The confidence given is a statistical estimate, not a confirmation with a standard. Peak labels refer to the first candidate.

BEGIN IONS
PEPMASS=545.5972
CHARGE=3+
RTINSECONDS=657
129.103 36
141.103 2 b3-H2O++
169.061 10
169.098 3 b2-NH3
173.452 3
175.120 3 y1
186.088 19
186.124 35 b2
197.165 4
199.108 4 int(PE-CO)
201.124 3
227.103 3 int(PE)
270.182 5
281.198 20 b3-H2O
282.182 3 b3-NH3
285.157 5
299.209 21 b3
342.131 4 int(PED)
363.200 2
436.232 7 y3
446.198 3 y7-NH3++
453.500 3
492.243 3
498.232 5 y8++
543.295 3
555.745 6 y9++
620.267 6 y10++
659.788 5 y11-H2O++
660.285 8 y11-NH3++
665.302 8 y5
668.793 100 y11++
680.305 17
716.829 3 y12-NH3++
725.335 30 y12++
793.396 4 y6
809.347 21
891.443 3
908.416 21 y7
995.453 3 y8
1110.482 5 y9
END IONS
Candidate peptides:
1) GKLPEDSDKNDNFR, probability 99%
Modifications: none
Molecular formula: C68H107N21O26
Calculated monoisotopic mass: 1633.7696 Da
Matched intensity: 70%
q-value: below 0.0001
Neutral mass: 1633.770 Da
Order not shown by the fragments: G1-K2, N10-D11, N12-F13

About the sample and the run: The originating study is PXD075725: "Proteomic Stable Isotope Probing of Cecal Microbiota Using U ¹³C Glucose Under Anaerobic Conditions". Experimental condition: organism: mouse cecal microbiota; treatment: 100% U-13C glucose labelling; medium: deoxygenated M9 medium with 0.3 g/L sodium thioglycolate; setting: anaerobic incubation. Protease for the digest: trypsin. Setup: Orbitrap Fusion Lumos, HCD.